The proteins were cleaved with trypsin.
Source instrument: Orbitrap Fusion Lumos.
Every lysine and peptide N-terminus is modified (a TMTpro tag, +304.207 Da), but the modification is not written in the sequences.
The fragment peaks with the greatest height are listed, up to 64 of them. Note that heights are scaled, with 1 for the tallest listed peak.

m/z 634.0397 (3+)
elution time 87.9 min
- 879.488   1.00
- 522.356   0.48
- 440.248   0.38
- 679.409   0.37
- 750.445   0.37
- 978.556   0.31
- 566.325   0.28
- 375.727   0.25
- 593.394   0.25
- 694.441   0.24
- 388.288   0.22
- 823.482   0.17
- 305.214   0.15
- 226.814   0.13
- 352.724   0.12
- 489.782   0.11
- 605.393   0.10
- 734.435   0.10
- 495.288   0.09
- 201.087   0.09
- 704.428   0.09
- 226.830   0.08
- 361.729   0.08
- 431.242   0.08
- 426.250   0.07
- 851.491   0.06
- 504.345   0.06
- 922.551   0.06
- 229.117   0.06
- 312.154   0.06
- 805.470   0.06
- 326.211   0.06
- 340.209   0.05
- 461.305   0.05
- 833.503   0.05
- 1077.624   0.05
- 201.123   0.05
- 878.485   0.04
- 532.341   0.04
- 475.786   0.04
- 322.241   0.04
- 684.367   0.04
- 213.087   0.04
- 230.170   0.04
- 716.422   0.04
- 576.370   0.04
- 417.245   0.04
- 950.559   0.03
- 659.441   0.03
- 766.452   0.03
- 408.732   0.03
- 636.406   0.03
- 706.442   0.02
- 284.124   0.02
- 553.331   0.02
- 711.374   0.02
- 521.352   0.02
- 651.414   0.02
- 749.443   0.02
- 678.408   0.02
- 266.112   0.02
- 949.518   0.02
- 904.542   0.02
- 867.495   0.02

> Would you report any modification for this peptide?
Yes, as follows: oxidation to kynurenine on W1.

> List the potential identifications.
W[+3.9949]ALAEVVETAKA (0.90)

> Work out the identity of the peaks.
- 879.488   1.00 [b(5)]
- 522.356   0.48 [y(2)]
- 440.248   0.38 [unknown]
- 679.409   0.37 [b(3)]
- 750.445   0.37 [b(4)]
- 978.556   0.31 [b(6)]
- 566.325   0.28 [b(2)]
- 375.727   0.25 [unknown]
- 593.394   0.25 [y(3)]
- 694.441   0.24 [y(4)]
- 388.288   0.22 [unknown]
- 823.482   0.17 [y(5)]
- 305.214   0.15 [cleaved tag]
- 226.814   0.13 [unknown]
- 352.724   0.12 [unknown]
- 489.782   0.11 [unknown]
- 605.393   0.10 [internal-TAK]
- 734.435   0.10 [internal-ETAK]
- 495.288   0.09 [b(1)]
- 201.087   0.09 [internal-AE]
- 704.428   0.09 [unknown]
- 226.830   0.08 [unknown]
- 361.729   0.08 [unknown]
- 431.242   0.08 [unknown]
- 426.250   0.07 [unknown]
- 851.491   0.06 [a(5)]
- 504.345   0.06 [y(2)-H2O]
- 922.551   0.06 [y(6)]
- 229.117   0.06 [internal-EV]
- 312.154   0.06 [unknown]
- 805.470   0.06 [y(5)-H2O]
- 326.211   0.06 [unknown]
- 340.209   0.05 [unknown]
- 461.305   0.05 [unknown]
- 833.503   0.05 [unknown]
- 1077.624   0.05 [b(7)]
- 201.123   0.05 [internal-EV-CO]
- 878.485   0.04 [unknown]
- 532.341   0.04 [unknown]
- 475.786   0.04 [unknown]
- 322.241   0.04 [unknown]
- 684.367   0.04 [unknown]
- 213.087   0.04 [unknown]
- 230.170   0.04 [unknown]
- 716.422   0.04 [unknown]
- 576.370   0.04 [y(3)-NH3]
- 417.245   0.04 [unknown]
- 950.559   0.03 [p(2+)]
- 659.441   0.03 [unknown]
- 766.452   0.03 [unknown]
- 408.732   0.03 [unknown]
- 636.406   0.03 [unknown]
- 706.442   0.02 [unknown]
- 284.124   0.02 [unknown]
- 553.331   0.02 [unknown]
- 711.374   0.02 [unknown]
- 521.352   0.02 [unknown]
- 651.414   0.02 [a(3)]
- 749.443   0.02 [unknown]
- 678.408   0.02 [unknown]
- 266.112   0.02 [unknown]
- 949.518   0.02 [unknown]
- 904.542   0.02 [y(6)-H2O]
- 867.495   0.02 [unknown]

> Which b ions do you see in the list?
b1, b2, b3, b4, b5, b6 and b7.

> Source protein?
Small ribosomal subunit protein uS17 (rpsQ, Q6MJ23), residues 78 to 89.

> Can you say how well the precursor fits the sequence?
Computed m/z 634.0394, giving +0.5 ppm error.